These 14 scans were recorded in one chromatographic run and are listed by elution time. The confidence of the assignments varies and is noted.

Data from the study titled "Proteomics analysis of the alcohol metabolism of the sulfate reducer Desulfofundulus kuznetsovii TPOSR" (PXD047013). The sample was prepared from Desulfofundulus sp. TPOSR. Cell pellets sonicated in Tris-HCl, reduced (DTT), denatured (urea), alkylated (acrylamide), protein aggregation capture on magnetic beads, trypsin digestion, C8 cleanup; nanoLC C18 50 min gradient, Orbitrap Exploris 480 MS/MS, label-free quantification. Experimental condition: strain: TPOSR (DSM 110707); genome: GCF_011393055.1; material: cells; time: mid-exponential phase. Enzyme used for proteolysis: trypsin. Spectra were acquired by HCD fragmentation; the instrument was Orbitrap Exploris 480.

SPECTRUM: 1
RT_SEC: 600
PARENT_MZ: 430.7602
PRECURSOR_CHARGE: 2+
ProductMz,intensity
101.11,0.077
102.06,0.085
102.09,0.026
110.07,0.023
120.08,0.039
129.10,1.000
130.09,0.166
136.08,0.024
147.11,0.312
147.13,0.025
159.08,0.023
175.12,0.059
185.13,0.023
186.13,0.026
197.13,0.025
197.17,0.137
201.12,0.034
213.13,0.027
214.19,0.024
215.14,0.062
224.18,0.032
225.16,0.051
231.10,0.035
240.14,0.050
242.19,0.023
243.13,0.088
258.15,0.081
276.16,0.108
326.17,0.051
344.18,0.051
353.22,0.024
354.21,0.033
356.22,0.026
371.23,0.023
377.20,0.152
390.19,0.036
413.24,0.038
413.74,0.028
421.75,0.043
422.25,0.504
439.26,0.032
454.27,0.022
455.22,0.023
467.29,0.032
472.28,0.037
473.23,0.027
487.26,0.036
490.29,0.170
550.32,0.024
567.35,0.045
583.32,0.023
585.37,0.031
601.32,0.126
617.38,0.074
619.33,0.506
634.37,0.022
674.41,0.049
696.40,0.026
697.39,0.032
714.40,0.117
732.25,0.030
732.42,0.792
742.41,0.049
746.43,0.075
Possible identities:
1. KLELTEK [firm]
Peak labels: 101.11 a1, 102.06 Imm-E, 129.10 y1-H2O, 130.09 y1-NH3, 147.11 y1, 197.13 internal LT-H2O, 214.19 a2, 215.14 internal LT, 224.18 b2-H2O, 225.16 b2-NH3, 231.10 internal TE, 242.19 b2, 243.13 internal LE, 258.15 y2-H2O, 276.16 y2, 326.17 internal ELT-H2O, 344.18 internal ELT, 353.22 b3-H2O, 354.21 b3-NH3, 356.22 internal LEL, 371.23 b3, 377.20 y3, 421.75 prec-H2O^2, 422.25 prec-NH3^2, 467.29 b4-NH3, 472.28 y4-H2O, 473.23 internal ELTE, 490.29 y4, 567.35 b5-H2O, 585.37 b5, 601.32 y5-H2O, 619.33 y5, 696.40 b6-H2O, 732.42 y6

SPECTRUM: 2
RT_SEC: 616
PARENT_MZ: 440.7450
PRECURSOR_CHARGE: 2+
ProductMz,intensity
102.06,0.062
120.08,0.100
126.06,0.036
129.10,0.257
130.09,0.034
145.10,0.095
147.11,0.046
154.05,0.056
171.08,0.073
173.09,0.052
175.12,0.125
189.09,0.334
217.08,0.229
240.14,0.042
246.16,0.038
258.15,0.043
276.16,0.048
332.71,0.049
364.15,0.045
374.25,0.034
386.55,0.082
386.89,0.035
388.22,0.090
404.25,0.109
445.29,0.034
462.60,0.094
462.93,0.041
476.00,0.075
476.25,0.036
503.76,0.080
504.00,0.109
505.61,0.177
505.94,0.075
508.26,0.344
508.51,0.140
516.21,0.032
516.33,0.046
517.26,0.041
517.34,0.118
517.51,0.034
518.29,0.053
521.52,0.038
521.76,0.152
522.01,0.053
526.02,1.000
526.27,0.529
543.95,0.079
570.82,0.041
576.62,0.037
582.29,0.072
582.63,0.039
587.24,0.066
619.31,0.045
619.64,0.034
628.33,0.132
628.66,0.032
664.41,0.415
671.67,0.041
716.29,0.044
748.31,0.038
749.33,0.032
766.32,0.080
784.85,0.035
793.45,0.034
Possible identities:
1. SEFLKEK [firm]
Peak labels: 102.06 Imm-E, 120.08 Imm-F, 129.10 y1-H2O, 130.09 y1-NH3, 147.11 y1, 189.09 a2, 217.08 b2, 258.15 y2-H2O, 276.16 y2, 332.71 y5^2, 364.15 b3, 388.22 y6-H2O^2, 404.25 y3, 517.34 y4, 664.41 y5, 793.45 y6

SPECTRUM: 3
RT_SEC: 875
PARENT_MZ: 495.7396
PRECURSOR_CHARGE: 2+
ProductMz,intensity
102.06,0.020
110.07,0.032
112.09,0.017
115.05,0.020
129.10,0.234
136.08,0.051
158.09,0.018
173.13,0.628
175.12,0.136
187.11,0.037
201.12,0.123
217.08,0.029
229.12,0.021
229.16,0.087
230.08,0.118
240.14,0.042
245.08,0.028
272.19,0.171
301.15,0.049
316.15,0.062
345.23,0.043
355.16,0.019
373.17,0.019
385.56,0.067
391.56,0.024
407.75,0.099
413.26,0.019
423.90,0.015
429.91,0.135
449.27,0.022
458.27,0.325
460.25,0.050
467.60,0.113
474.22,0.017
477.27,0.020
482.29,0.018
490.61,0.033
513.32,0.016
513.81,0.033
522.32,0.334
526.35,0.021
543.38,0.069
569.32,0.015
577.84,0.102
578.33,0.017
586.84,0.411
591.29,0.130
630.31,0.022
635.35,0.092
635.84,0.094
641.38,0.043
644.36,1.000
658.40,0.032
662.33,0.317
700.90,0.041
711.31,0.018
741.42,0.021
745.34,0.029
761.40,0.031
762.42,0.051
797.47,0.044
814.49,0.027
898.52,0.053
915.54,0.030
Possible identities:
1. GGDVAMDVAR [good]
Peak labels: 112.09 Imm-R-NH3, 115.05 b2, 158.09 y1-NH3, 175.12 y1, 230.08 b3, 345.23 y3, 460.25 y4, 591.29 y5, 662.33 y6, 761.40 y7

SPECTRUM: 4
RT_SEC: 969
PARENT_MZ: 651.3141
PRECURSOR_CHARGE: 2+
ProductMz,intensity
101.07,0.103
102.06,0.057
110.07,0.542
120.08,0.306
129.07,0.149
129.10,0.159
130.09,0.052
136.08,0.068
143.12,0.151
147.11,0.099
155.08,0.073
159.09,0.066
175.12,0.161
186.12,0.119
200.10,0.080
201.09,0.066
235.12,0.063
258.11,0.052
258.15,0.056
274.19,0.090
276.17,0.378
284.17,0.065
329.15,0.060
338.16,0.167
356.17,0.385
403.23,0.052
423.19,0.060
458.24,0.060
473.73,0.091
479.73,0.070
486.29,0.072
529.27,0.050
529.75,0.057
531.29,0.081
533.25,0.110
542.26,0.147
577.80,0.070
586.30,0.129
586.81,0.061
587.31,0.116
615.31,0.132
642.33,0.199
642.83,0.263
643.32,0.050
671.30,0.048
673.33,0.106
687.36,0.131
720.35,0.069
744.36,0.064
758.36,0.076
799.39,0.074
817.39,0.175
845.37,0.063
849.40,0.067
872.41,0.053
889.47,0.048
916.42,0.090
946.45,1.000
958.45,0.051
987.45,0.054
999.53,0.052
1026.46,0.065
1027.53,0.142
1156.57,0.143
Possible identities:
1. AFHPELTDDTR [firm]
Peak labels: 102.06 Imm-E, 110.07 Imm-H, 120.08 Imm-F, 175.12 y1, 235.12 internal HP, 276.17 y2, 338.16 b3-H2O, 356.17 b3, 473.73 y8^2, 533.25 y9-H2O^2, 542.26 y9^2, 720.35 y6, 849.40 y7, 946.45 y8, 1026.46 b9

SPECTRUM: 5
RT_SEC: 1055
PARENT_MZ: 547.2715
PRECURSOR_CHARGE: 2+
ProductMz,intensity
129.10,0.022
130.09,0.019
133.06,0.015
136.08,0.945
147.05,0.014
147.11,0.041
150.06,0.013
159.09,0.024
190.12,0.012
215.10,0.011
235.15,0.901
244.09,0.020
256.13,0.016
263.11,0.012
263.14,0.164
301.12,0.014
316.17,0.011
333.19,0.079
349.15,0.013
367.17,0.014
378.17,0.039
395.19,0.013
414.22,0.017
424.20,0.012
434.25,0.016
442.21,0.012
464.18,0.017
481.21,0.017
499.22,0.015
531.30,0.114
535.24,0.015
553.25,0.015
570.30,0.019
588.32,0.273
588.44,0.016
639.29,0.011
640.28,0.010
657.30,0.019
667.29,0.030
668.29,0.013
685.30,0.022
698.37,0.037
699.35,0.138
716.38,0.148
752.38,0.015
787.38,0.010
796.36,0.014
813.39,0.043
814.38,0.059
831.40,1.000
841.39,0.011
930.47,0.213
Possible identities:
1. YVDQGPTWK [firm]
Peak labels: 129.10 y1-H2O, 130.09 y1-NH3, 136.08 Imm-Y, 147.11 y1, 159.09 Imm-W, 215.10 internal VD, 235.15 a2, 244.09 internal DQ, 256.13 internal GPT, 263.14 b2, 301.12 internal DQG, 316.17 y2-NH3, 333.19 y2, 378.17 b3, 434.25 y3, 442.21 internal GPTW, 531.30 y4, 570.30 y5-H2O, 588.32 y5, 699.35 y6-NH3, 716.38 y6, 813.39 y7-H2O, 814.38 y7-NH3, 831.40 y7, 930.47 y8

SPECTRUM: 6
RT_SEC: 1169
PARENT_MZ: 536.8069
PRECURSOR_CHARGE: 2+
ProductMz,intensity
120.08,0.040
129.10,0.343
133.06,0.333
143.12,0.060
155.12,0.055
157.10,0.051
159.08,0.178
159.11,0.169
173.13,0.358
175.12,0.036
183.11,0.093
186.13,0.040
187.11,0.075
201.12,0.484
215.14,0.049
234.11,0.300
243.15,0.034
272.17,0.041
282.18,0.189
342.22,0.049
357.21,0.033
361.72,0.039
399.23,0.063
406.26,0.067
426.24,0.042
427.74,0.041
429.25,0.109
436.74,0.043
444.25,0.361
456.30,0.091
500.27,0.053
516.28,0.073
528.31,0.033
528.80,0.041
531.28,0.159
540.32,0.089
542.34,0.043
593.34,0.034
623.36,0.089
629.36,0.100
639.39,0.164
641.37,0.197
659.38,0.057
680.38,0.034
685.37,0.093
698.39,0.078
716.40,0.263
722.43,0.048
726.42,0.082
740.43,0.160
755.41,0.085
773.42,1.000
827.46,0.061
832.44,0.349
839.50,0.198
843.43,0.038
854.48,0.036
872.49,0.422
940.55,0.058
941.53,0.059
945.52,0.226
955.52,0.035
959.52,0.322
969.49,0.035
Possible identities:
1. LSVGGKSPLTGG [firm]
Peak labels: 129.10 internal VG-CO, 133.06 y2, 157.10 internal VG, 159.08 internal TG, 159.11 internal SV-CO, 173.13 a2, 183.11 b2-H2O, 186.13 internal GK, 187.11 internal SV, 201.12 b2, 215.14 internal LT, 234.11 y3, 243.15 internal GGK, 282.18 b3-H2O, 342.22 internal VGGK, 357.21 b4, 426.24 y5-H2O, 427.74 y10-H2O^2, 436.74 y10^2, 444.25 y5, 531.28 y6, 542.34 b6, 629.36 b7, 641.37 y7-H2O, 659.38 y7, 698.39 y8-H2O, 716.40 y8, 726.42 b8, 755.41 y9-H2O, 773.42 y9, 839.50 b9, 854.48 y10-H2O, 872.49 y10, 940.55 b10, 959.52 y11

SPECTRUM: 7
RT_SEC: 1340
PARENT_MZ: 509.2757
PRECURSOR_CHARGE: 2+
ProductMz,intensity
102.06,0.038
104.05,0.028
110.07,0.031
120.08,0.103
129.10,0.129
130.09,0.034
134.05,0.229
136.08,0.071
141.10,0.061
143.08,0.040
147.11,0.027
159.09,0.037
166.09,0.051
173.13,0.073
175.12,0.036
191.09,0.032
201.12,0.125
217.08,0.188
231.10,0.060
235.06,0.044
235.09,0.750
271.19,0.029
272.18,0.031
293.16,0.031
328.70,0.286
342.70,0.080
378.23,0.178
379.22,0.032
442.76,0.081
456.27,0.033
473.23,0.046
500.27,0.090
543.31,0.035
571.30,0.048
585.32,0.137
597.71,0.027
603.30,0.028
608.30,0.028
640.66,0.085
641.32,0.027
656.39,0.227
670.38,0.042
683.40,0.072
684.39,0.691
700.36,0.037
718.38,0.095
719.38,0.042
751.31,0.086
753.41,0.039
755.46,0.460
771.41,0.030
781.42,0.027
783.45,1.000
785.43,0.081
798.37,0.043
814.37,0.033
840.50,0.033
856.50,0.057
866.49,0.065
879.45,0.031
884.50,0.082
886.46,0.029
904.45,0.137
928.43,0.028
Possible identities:
1. LWREVVTD [firm]
Peak labels: 102.06 Imm-E, 134.05 y1, 159.09 Imm-W, 173.13 internal VT-CO, 201.12 internal VT, 217.08 y2-H2O, 235.09 y2, 272.18 a2, 293.16 b4^2, 342.70 b5^2, 442.76 b7^2, 456.27 b3, 500.27 prec-H2O^2, 571.30 internal WREV, 585.32 b4, 656.39 a5, 684.39 b5, 700.36 y6-H2O, 718.38 y6, 755.46 a6, 783.45 b6, 856.50 a7, 866.49 b7-H2O, 884.50 b7, 904.45 y7

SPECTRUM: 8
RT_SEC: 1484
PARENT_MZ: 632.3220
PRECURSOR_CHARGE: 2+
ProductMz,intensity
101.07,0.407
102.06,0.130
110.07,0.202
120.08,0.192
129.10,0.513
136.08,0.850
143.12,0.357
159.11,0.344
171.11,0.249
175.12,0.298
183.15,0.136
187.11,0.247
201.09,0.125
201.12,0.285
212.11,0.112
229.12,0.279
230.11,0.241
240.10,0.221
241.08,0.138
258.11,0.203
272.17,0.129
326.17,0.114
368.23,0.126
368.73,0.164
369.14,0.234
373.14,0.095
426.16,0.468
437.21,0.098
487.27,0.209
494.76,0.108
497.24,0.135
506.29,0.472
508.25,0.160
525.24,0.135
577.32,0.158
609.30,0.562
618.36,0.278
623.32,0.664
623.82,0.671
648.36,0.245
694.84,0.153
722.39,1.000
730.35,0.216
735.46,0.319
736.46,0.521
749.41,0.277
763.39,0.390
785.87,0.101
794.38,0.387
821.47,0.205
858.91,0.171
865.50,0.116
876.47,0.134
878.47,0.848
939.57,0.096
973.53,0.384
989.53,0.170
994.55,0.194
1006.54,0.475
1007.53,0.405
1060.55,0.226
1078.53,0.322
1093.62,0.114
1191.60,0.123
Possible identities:
1. QEQGVITAFDR [firm]
Peak labels: 101.07 a1, 102.06 Imm-E, 120.08 Imm-F, 175.12 y1, 230.11 a2, 240.10 b2-H2O, 241.08 b2-NH3, 258.11 b2, 369.14 b3-NH3, 426.16 b4-NH3, 437.21 y3, 494.76 y9-H2O^2, 508.25 y4, 525.24 b5-NH3, 609.30 y5, 623.32 prec-H2O^2, 623.82 prec-NH3^2, 722.39 y6, 821.47 y7, 878.47 y8, 1006.54 y9

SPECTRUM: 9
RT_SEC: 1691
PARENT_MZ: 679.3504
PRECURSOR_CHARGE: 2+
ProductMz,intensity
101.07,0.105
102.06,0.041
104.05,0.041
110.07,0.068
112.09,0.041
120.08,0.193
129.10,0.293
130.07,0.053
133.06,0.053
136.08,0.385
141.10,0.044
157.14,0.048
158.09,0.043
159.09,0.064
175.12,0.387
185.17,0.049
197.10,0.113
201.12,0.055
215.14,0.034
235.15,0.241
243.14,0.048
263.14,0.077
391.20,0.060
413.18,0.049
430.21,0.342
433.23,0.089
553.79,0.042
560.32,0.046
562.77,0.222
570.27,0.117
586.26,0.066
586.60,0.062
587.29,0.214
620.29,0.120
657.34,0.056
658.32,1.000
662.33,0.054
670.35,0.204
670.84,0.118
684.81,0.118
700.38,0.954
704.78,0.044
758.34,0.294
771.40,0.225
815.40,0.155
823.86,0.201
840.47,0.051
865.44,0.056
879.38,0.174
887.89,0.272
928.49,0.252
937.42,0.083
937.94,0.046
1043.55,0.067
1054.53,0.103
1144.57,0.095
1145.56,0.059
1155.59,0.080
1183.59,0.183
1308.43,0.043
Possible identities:
1. GRTDIDLPWER [firm]
Peak labels: 102.06 Imm-E, 112.09 Imm-R-NH3, 158.09 y1-NH3, 159.09 Imm-W, 175.12 y1, 197.10 b2-NH3, 263.14 b5-H2O^2, 413.18 b4-NH3, 430.21 b4, 570.27 y4-NH3, 587.29 y4, 658.32 b6, 670.35 prec-H2O^2, 670.84 prec-NH3^2, 700.38 y5, 771.40 b7, 815.40 y6, 928.49 y7, 1054.53 b9, 1144.57 y9, 1155.59 a10, 1183.59 b10

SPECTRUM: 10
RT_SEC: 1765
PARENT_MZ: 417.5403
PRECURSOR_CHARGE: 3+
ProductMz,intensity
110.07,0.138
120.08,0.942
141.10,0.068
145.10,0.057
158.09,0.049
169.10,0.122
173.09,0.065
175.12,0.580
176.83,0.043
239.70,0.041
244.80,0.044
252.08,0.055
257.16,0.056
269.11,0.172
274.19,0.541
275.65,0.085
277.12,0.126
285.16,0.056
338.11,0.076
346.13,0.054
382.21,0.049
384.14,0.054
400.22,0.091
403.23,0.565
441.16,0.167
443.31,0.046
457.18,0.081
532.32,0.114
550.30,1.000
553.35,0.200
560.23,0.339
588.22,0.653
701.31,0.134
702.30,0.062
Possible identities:
1. MHDGFLFEVR [tentative]
2. MHDGFIFEVR [tentative]
The I/L forms fit the peaks equally well.
Peak labels (first sequence): 110.07 Imm-H, 120.08 Imm-F, 158.09 y1-NH3, 175.12 y1, 257.16 y2-NH3, 269.11 b2, 274.19 y2, 275.65 y4^2, 277.12 internal FE, 384.14 b3, 403.23 y3, 441.16 b4, 457.18 internal HDGF, 550.30 y4, 560.23 a5, 588.22 b5, 701.31 b6

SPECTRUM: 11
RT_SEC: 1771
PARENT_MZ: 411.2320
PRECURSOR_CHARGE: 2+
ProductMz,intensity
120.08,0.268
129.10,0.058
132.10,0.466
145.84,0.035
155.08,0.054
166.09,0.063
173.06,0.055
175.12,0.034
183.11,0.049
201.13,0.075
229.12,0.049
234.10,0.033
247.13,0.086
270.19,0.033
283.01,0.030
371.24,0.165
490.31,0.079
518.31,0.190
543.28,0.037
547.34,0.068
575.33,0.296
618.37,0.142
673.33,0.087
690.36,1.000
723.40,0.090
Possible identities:
1. RITFGDL [firm]
Peak labels: 120.08 Imm-F, 132.10 y1, 173.06 internal GD, 229.12 y2-H2O, 247.13 y2, 270.19 b2, 371.24 b3, 490.31 a4, 518.31 b4, 547.34 a5, 575.33 b5, 673.33 b6-NH3, 690.36 b6

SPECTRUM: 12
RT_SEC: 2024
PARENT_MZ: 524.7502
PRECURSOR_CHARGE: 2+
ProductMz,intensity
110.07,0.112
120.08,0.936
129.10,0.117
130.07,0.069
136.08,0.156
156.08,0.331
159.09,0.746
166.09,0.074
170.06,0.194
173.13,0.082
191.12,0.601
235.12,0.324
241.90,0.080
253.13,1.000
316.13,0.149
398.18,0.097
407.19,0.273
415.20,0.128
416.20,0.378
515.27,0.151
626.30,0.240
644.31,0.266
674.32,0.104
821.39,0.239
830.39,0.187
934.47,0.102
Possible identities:
1. AFWEVYPH [firm]
Peak labels: 110.07 Imm-H, 120.08 Imm-F, 136.08 Imm-Y, 156.08 y1, 159.09 Imm-W, 191.12 a2, 235.12 y2-H2O, 253.13 y2, 316.13 internal WE, 415.20 internal WEV, 416.20 y3, 515.27 y4, 626.30 y5-H2O, 644.31 y5, 830.39 y6

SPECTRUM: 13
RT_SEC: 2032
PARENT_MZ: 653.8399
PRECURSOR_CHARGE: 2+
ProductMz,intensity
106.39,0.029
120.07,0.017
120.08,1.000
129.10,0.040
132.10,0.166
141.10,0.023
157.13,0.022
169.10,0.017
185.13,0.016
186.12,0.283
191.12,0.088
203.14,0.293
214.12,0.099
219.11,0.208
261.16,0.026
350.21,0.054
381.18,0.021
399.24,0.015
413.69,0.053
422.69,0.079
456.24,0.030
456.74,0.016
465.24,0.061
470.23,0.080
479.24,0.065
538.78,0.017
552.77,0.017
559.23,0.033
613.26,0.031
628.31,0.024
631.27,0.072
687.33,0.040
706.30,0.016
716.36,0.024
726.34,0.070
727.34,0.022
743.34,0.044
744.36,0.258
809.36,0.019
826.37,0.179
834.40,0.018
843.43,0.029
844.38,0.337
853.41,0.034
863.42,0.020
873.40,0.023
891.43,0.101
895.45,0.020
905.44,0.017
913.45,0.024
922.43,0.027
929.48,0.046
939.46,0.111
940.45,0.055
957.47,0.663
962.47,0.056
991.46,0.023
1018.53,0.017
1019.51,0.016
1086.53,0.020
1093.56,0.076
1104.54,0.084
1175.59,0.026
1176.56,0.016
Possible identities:
1. NVGKGGDDTLFAL [firm]
Peak labels: 120.08 Imm-F, 132.10 y1, 185.13 y2-H2O, 186.12 a2, 191.12 internal FA-CO, 203.14 y2, 214.12 b2, 219.11 internal FA, 261.16 internal LF, 350.21 y3, 399.24 b4, 413.69 b9-H2O^2, 422.69 b9^2, 470.23 b10-H2O^2, 479.24 b10^2, 538.78 y11-NH3^2, 552.77 b11^2, 628.31 b7, 743.34 b8, 826.37 b9-H2O, 844.38 b9, 929.48 a10, 939.46 b10-H2O, 940.45 b10-NH3, 957.47 b10, 1018.53 y10-H2O, 1019.51 y10-NH3, 1086.53 b11-H2O, 1093.56 y11, 1104.54 b11, 1175.59 b12

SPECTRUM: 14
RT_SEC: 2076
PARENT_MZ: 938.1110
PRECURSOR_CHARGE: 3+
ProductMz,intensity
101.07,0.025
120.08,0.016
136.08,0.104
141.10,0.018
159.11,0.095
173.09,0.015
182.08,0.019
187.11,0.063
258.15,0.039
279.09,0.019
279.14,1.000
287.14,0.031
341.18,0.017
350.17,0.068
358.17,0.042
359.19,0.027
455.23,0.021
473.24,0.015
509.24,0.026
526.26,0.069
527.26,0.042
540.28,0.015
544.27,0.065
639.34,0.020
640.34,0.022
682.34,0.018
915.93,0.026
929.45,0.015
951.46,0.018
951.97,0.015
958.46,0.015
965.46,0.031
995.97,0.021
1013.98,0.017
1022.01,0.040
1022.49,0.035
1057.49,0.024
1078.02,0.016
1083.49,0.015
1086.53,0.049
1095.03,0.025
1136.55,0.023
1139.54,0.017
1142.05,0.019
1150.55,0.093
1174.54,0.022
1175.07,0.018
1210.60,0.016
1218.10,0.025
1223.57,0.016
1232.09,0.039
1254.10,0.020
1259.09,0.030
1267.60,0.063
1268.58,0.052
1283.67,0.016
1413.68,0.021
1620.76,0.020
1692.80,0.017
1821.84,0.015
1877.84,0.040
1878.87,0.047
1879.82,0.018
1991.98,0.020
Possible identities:
1. SVATNALGEDYMKTHPDVLEQYAPY [firm]
Peak labels: 101.07 Imm-Q, 136.08 Imm-Y, 159.11 a2, 173.09 internal AT, 182.08 y1, 187.11 b2, 258.15 b3, 279.14 y2, 287.14 internal ATN, 341.18 b4-H2O, 350.17 y3, 358.17 internal ATNA, 359.19 b4, 455.23 b5-H2O, 473.24 b5, 526.26 b6-H2O, 527.26 b6-NH3, 544.27 b6, 639.34 b7-H2O, 640.34 b7-NH3, 915.93 b17^2, 958.46 b10, 965.46 b18^2, 1022.01 b19^2, 1078.02 b20-NH3^2, 1086.53 b20^2, 1142.05 b21-NH3^2, 1150.55 b21^2, 1223.57 b22-NH3^2, 1232.09 b22^2, 1259.09 b23-NH3^2, 1267.60 b23^2